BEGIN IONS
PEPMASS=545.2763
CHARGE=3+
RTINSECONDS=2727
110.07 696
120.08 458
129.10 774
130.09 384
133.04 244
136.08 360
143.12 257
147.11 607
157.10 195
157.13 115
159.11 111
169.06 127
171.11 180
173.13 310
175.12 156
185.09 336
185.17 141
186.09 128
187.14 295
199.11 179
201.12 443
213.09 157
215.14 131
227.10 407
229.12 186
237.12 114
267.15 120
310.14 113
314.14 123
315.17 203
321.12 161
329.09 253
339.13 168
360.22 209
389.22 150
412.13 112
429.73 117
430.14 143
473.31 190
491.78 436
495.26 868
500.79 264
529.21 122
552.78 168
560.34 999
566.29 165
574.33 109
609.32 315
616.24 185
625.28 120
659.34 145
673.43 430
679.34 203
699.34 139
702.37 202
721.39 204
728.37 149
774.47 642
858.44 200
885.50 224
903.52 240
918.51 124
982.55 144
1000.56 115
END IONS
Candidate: EGC[Carbamidomethyl]TVSPETISLNVK - 99%
Formula: C68H116N18O26S | Error: +2.6 ppm | Explained intensity: 42% | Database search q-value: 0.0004 | Observed mass: 1632.807 Da
What each peak is:
m/z 129.10: y1-H2O
m/z 130.09: y1-NH3
m/z 133.04: imm C(cam)
m/z 147.11: y1
m/z 169.06: b2-H2O
m/z 314.14: int(SPE)
m/z 315.17: int(SLN)
m/z 329.09: b3-H2O
m/z 360.22: y3
m/z 430.14: b4-H2O
m/z 473.31: y4
m/z 491.78: y9-H2O 2+
m/z 500.79: y9 2+
m/z 529.21: b5-H2O
m/z 560.34: y5
m/z 616.24: b6-H2O
m/z 673.43: y6
m/z 774.47: y7
m/z 885.50: y8-H2O
m/z 903.52: y8
m/z 982.55: y9-H2O

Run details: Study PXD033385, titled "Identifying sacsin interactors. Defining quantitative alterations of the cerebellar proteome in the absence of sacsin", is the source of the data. Organisms in this study: Homo sapiens and Mus musculus. Recorded for this sample: strain: C57BL/6; material: cerebellum; genotype: Sacs knockout; extract: whole tissue lysate (8 M urea); method: Orbitrap Exploris 480. Protease used: trypsin. Peptides were fragmented with HCD.